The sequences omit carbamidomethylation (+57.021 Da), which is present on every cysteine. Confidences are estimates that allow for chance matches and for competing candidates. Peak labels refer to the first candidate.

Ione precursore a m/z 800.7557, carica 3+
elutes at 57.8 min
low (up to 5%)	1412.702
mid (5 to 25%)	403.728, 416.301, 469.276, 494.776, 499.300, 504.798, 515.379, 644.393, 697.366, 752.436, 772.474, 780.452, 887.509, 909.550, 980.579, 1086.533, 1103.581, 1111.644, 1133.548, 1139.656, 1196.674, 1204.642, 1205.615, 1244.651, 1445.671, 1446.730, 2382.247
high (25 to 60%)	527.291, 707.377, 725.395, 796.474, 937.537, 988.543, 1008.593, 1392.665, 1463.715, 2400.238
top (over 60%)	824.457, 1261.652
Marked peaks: 416.301 = y3+, 772.474 = y6+, 887.509 = y7+, 988.543 = y8+, 494.776 = y8++, 1103.581 = y9+, 1261.652 = y11+, 1392.665 = y12+, 1463.715 = y13+, 527.291 = b5+, 725.395 = b7+, 824.457 = b8+, 937.537 = b9+, 469.276 = b9++, 1008.593 = b10+, 504.798 = b10++, 1412.702 = b14+, 1086.533 = y9-NH3+, 707.377 = b7-H2O+, 403.728 = b8-H2O++, 499.300 = a5+, 796.474 = a8+, 909.550 = a9+
Best match: RAEGIPTVIAMGTDTDQEVLRK, confident
Modifications: none
Elemental formula: C101H174N30O35S
Theoretical neutral mass: 2399.2479 Da
Intensity explained: 79%
Precursor neutral mass: 2399.245 Da
Order taken from the database: R1-I5, P6-T7, G12-T13, Q17-V19, L20-K22

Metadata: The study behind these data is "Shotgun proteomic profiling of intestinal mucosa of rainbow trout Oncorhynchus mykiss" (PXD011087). Sample: Oncorhynchus mykiss. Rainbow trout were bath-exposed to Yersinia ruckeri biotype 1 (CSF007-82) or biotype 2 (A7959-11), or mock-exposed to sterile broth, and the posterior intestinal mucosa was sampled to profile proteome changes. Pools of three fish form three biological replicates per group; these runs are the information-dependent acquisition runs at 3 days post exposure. Recorded for this sample: material: posterior intestinal mucosa; treatment: mock exposure (sterile tryptic soya broth); time: 3 days post exposure; extract: FASP tryptic digest. Digestion enzyme: trypsin. Instrument: TripleTOF 5600.